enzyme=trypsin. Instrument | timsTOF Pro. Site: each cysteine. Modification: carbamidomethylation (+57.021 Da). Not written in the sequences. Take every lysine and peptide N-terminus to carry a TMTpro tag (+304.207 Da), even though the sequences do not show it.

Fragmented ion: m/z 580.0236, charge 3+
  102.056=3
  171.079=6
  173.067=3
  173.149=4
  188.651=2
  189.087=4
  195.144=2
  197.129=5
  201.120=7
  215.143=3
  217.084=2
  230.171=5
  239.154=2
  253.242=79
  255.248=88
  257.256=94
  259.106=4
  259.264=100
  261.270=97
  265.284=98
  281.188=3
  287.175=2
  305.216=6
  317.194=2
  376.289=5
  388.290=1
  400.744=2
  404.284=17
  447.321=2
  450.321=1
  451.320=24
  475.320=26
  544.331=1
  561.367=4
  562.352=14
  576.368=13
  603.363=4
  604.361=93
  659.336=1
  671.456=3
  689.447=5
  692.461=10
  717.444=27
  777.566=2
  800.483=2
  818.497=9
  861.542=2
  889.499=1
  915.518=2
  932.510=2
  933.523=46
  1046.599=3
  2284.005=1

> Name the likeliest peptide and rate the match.
  VAEITDLIQK [99%]

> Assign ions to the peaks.
102.056 → imm E
305.216 → intact tag
376.289 → a1
404.284 → b1
447.321 → a2
451.320 → y1
475.320 → b2
561.367 → y2-H2O
562.352 → y2-NH3
576.368 → a3
604.361 → b3
689.447 → a4
692.461 → y3
717.444 → b4
800.483 → b5-H2O
818.497 → b5
915.518 → b6-H2O
933.523 → b6
1046.599 → b7

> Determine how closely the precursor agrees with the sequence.
The expected m/z is 580.0251, making the error -2.5 ppm.

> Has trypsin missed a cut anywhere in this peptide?
Missed sites: 0.

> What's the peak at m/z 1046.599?
m/z 1046.599 corresponds to b7, i.e. the first 7 residues (VAEITDL), charge 1+.

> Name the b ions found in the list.
b1, b2, b3, b4, b5, b6 and b7.